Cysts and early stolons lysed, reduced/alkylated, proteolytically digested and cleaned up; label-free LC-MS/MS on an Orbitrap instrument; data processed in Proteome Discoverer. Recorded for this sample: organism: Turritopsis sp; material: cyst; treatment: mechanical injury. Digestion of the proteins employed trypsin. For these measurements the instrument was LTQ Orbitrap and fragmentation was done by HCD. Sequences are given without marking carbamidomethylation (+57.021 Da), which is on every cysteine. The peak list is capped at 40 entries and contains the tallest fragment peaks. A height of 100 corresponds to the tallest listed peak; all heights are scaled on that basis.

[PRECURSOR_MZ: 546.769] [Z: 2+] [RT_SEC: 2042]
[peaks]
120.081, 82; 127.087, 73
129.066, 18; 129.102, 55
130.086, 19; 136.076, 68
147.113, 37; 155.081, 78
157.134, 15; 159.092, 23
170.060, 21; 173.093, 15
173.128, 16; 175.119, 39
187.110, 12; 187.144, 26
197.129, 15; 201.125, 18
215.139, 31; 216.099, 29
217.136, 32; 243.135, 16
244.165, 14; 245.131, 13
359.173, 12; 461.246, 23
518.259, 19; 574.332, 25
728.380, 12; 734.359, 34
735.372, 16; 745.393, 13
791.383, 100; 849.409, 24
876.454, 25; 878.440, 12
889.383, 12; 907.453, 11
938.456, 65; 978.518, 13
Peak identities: 120.081: imm(F) | 127.087: a2 | 155.081: b2 | 175.119: y1 | 187.144: int LT-CO | 197.129: int LT-H2O | 215.139: int LT | 216.099: int TN | 359.173: b4 | 461.246: y4 | 518.259: y9 2+ | 574.332: y5 | 734.359: y6 | 791.383: y7 | 938.456: y8
Proposed sequence: GPFGCLTNAR (99%)
Modifications: only the fixed ones | Formula: C46H73N15O14S | Monoisotopic mass: 1091.5182 Da | Explained intensity: 55% | Bond coverage: 7 of 9 | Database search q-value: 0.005